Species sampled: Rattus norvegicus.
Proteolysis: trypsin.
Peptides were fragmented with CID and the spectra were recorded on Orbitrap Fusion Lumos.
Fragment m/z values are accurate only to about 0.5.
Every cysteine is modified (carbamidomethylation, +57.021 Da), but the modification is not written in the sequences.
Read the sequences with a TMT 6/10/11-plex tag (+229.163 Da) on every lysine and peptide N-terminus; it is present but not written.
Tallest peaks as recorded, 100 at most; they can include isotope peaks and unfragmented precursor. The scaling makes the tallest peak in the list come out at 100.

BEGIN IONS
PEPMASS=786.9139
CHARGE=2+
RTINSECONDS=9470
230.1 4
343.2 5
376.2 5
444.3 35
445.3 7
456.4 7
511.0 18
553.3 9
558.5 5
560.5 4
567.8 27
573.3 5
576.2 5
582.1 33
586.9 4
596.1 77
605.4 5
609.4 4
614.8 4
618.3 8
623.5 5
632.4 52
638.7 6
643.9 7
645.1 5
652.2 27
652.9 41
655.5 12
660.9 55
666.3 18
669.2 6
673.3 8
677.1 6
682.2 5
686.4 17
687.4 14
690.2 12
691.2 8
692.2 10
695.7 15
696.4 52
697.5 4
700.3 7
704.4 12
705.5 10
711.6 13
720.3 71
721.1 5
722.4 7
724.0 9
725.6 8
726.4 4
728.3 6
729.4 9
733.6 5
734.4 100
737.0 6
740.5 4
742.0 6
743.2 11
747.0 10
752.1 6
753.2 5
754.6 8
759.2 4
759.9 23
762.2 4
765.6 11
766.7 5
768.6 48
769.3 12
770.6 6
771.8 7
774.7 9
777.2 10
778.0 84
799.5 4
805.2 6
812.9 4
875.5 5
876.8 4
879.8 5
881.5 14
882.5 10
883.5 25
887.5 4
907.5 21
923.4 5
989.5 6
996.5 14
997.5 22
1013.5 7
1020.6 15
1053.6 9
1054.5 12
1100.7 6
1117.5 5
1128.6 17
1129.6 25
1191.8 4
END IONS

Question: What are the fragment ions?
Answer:
b(1)	343.2
b(2)	456.4
b(7)^2	511.0
y(5)	553.3
b(9)^2	632.4
b(4)	655.5
b(10)^2	660.9
y(6)-17	673.3
y(6)	690.2
b(11)^2	734.4
a(5)	740.5
b(5)	768.6
parent-18^2	778.0
y(7)	805.2
b(6)	883.5
y(9)	989.5
b(7)	1020.6
y(10)	1117.5

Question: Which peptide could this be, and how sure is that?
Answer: LIQAIDHNEGFS (99%)

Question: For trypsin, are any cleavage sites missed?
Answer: Zero.